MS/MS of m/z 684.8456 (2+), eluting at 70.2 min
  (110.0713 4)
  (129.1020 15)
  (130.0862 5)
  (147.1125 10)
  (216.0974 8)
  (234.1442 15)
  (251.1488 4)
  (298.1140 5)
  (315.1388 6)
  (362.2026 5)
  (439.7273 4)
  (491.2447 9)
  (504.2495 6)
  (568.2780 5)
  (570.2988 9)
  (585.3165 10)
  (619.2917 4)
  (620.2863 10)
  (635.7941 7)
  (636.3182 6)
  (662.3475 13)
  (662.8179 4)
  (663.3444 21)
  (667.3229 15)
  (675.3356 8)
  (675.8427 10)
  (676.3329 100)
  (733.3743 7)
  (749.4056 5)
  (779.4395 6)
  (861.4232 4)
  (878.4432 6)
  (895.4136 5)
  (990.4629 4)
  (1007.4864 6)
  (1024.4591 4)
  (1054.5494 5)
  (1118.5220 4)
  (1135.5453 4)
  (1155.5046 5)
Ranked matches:
#1 [+43.0058]-RDHALLEEQSK (confidence 0.99)
Chemical formula: C56H93N19O21
Calculated monoisotopic mass: 1367.6793 Da
Precursor mass error: -2.0 ppm
Protein match: Alpha-actinin-4 (ACTN4, O43707)
Taxon: Homo sapiens
Neutral mass: 1367.677 Da
Stretches of unproven order: R1-D2, H3-L5
Labelled peaks:
110.0713 → immonium H
129.1020 → y1-H2O
130.0862 → y1-NH3
147.1125 → y1
216.0974 → int. QS
234.1442 → y2
298.1140 → b2-NH3
315.1388 → b2
362.2026 → y3
439.7273 → b7^2
491.2447 → y4
504.2495 → b8^2
568.2780 → b9^2
619.2917 → b5-NH3
620.2863 → y5
636.3182 → b5
675.8427 → precursor-H2O^2
676.3329 → precursor-NH3^2
733.3743 → y6
749.4056 → b6
861.4232 → b7-NH3
878.4432 → b7
990.4629 → b8-NH3
1007.4864 → b8
1054.5494 → y9
1118.5220 → b9-NH3
1135.5453 → b9

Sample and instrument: The sample analysed here came from Homo sapiens. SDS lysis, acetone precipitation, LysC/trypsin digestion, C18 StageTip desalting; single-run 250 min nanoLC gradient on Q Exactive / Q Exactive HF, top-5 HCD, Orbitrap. Experimental condition: material: primary fallopian tube epithelial cells. enzyme=trypsin. Acquired with HCD fragmentation.